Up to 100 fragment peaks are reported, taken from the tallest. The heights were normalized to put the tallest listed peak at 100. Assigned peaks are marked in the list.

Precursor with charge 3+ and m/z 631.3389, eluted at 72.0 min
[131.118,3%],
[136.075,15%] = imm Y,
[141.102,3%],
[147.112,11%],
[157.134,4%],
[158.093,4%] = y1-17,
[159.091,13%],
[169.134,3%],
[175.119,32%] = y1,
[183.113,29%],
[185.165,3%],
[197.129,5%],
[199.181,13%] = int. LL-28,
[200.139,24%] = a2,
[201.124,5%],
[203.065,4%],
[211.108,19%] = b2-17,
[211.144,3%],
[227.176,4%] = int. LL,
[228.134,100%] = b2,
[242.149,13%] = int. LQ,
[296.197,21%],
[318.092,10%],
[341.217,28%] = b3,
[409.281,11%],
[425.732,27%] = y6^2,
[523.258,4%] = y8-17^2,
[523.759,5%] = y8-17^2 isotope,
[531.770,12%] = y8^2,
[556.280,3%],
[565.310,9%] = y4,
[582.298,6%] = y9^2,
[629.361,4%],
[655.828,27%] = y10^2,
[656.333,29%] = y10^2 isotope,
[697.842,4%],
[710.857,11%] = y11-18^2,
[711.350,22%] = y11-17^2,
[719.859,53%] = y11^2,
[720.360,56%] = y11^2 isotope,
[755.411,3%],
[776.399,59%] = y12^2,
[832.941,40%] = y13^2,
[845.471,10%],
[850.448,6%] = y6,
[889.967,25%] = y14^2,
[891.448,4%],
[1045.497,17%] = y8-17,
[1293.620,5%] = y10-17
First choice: LNLLQFTPDREYQVR
Reliability: 99%
Calculated monoisotopic mass: 1890.9952 Da
Share of listed intensity explained: 81%
Neutral mass: 1890.995 Da
Residues the ladder does not order: P8-D9, R10-E11, Y12-V14

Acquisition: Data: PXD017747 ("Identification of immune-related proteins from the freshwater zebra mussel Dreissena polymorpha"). Derived from Dreissena polymorpha. Peptides were produced with trypsin as the protease. The mass spectrometer used for acquisition was Q Exactive HF.